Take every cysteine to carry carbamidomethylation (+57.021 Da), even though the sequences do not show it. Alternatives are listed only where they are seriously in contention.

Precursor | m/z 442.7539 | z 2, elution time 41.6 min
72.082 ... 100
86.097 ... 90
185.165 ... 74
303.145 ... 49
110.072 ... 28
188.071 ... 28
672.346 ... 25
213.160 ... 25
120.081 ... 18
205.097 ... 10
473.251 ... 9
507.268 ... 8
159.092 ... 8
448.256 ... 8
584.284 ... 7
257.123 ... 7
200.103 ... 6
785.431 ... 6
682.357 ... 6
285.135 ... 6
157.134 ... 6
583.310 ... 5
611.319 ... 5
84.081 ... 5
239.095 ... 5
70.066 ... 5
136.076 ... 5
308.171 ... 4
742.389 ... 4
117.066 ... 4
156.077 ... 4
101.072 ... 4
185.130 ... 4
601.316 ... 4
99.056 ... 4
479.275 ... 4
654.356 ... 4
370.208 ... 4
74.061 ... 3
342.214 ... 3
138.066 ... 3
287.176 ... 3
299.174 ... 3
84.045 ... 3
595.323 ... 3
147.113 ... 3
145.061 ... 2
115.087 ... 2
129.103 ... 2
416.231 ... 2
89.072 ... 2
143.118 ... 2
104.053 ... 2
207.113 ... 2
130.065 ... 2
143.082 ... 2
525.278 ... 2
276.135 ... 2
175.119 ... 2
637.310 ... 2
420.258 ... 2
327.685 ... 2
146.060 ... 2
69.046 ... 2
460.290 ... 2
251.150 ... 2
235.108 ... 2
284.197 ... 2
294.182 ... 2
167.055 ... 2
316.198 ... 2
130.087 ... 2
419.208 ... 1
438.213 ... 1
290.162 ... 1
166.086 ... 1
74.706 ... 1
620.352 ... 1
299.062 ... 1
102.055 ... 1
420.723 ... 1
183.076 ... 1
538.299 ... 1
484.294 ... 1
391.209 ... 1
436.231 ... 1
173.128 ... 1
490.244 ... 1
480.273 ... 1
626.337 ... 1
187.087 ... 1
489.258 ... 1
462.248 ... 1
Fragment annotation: 72.082 -> immonium V, 86.097 -> immonium L/I, 185.165 -> a2, 303.145 -> y2, 110.072 -> immonium H, 672.346 -> y6, 213.160 -> b2, 120.081 -> immonium F, 473.251 -> y4, 584.284 -> y5-NH3, 257.123 -> internal AQG, 200.103 -> internal AQ, 785.431 -> y7, 285.135 -> y2-H2O, 157.134 -> internal LA-CO, 308.171 -> internal GIH, 101.072 -> immonium Q, 185.130 -> internal LA, 601.316 -> y5, 370.208 -> internal LAQG, 299.174 -> internal QGI, 84.045 -> immonium Q-NH3, 416.231 -> y3, 251.150 -> internal IH, 284.197 -> b3, 166.086 -> y1, 436.231 -> internal QGIH
First choice: VLAQGIHF
How sure: 0.99
Alternatives: none
Mods: none; Elemental formula: C42H65N11O10; Theoretical neutral mass: 883.4916 Da; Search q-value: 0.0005; Observed mass: 883.493 Da; Termini: one end was not made by the enzyme

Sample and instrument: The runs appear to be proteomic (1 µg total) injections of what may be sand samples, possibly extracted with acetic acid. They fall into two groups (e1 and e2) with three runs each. The enzyme used for digestion was trypsin. Fragmentation type: HCD.